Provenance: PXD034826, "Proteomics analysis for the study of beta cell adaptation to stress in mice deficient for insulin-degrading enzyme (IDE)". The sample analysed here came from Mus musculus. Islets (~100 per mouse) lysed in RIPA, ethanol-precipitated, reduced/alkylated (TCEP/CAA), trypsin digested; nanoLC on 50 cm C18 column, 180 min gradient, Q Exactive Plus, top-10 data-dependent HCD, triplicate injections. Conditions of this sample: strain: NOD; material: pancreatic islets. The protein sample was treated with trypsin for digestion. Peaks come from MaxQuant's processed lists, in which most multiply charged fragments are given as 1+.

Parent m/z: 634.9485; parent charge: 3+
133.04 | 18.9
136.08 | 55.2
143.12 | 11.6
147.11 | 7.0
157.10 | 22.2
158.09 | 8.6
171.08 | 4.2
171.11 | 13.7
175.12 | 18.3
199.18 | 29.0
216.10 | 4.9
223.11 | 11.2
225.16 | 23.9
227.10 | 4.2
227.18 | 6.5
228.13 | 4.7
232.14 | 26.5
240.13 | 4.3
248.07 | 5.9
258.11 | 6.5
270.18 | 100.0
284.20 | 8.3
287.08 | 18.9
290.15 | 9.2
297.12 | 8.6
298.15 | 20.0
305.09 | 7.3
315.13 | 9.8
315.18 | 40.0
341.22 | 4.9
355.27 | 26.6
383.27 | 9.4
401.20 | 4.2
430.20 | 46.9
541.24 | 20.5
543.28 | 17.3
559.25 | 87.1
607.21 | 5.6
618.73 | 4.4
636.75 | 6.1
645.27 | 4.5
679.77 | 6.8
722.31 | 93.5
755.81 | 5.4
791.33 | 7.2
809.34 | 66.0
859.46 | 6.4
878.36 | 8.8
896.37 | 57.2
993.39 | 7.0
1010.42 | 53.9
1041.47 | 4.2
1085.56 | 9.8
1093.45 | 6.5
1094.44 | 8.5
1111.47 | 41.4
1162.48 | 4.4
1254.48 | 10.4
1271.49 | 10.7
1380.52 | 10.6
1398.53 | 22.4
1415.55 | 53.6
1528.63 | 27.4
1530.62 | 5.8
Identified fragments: none
Putative peptide: no peptide assigned
Measured neutral mass: 1901.824 Da